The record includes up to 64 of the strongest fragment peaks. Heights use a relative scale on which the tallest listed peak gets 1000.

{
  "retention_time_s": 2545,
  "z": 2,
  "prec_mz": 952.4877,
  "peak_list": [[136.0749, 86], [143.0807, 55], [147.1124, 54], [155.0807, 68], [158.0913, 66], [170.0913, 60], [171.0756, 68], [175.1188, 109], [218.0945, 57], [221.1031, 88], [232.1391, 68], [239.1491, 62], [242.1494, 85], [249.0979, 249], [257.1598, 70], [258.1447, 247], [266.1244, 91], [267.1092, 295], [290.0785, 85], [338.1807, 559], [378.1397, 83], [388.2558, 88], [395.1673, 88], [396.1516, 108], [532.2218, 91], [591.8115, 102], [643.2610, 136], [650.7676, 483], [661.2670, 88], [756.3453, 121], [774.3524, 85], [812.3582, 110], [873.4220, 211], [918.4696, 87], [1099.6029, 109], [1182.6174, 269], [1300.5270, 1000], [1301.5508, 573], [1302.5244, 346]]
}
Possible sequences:
1) EHEHQLVLLQC[Carbamidomethyl]EIQK (almost certain, 99%)
Modified residues: carbamidomethylation on C11; Molecular formula: C82H134N24O26S; Calculated monoisotopic mass: 1902.9622 Da; Error: -0.7 ppm; Share of listed intensity explained: 30%; Source protein: Isoform 3 of Dystonin (DST, Q03001-3); Position in protein: 1855-1869; Species: Homo sapiens; Neutral mass: 1902.961 Da
Assignments: b2 (267.1092), b2-H2O (249.0979), y2-NH3 (258.1447), b7 (873.4220), b5-H2O (643.2610), b6-H2O (756.3453), b3 (396.1516), b5 (661.2670), int EHQ (395.1673), y3 (388.2558), y7 (918.4696), b6 (774.3524), b3-H2O (378.1397), y2-H2O (257.1598), y1 (147.1124)

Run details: This sample is of Homo sapiens origin. Cryo-milled skin was extracted step-wise into a cellular fraction (NaCl/CHAPS), a soluble ECM fraction (chaotrope) and an insoluble ECM fraction (CNBr digest). Each fraction was digested by FASP with trypsin and analysed by nanoLC C18 120-min gradient on an LTQ Orbitrap Velos with top-20 CID. The sample: material: skin, forearm (sun-exposed). Cleaved with trypsin. Note that the instrument was LTQ Orbitrap Velos.